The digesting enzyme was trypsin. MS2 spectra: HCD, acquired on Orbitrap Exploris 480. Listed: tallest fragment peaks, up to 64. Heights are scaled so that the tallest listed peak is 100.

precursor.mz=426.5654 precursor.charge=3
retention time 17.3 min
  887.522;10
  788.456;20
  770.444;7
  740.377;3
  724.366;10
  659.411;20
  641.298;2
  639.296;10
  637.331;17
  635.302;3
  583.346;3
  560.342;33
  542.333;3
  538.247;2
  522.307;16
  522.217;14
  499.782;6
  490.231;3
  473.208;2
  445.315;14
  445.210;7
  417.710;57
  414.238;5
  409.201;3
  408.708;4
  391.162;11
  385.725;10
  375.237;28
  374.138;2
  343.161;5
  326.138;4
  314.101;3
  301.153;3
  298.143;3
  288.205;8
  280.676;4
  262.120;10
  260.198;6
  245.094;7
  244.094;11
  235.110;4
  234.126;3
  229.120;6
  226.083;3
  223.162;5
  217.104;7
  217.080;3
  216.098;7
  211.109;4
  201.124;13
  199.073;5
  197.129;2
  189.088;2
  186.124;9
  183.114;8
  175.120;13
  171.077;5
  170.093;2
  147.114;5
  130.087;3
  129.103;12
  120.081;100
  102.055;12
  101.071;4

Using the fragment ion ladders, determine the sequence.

The neutral mass of the precursor (m/z 426.5654, 3+) is 1276.674 Da.

y series read C-terminus first; origin at water plus a proton (19.018):
y1 147.114: +128.096 = K
y2 260.198: +113.084 = L/I
y4 445.315: +185.117 = a mass that would fit G + K
y5 560.342: +115.027 = D
y6 659.411: +99.069 = V
y7 788.456: +129.045 = E
y8 887.522: +99.066 = V
Subtracting the last y ion from MH+: 390.16 = residues not identified by this step

Stepping through the b ions from the N-terminus, beginning from a proton (1.007):
b2 262.120: +261.113 = a mass that would fit F + N
b3 391.162: +129.042 = E
b4 490.231: +99.069 = V

Combined: <261.113>EVEVD<185.117>LK. These steps give only the mass of each gap. Any L could be I.

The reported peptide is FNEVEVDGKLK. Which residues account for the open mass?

FN weighs 261.111, for the gap of 261.113.
GK weighs 185.116, for the gap of 185.117.
Calculated mass 1276.666 Da; observed 1276.674 Da.

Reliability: 0.99
Fragment matches: 147.114: y1, 260.198: y2, 445.315: y4, 223.162: y4 2+, 560.342: y5, 280.676: y5 2+, 659.411: y6, 788.456: y7, 887.522: y8, 262.120: b2, 391.162: b3, 490.231: b4, 129.103: y1-H2O, 130.087: y1-NH3, 542.333: y5-H2O, 770.444: y7-H2O, 385.725: y7-H2O 2+, 499.782: y9-H2O 2+, 245.094: b2-NH3, 374.138: b3-NH3, 473.208: b4-NH3, 234.126: a2, 186.124: GK internal, 201.124: EV-CO internal, 211.109: EV-H2O internal, 216.098: NE-CO internal, 226.083: NE-H2O internal, 229.120: EV internal, 244.094: NE internal, 301.153: DGK internal, 343.161: NEV internal, 414.238: DGKL internal, 102.055: immonium E, 120.081: immonium F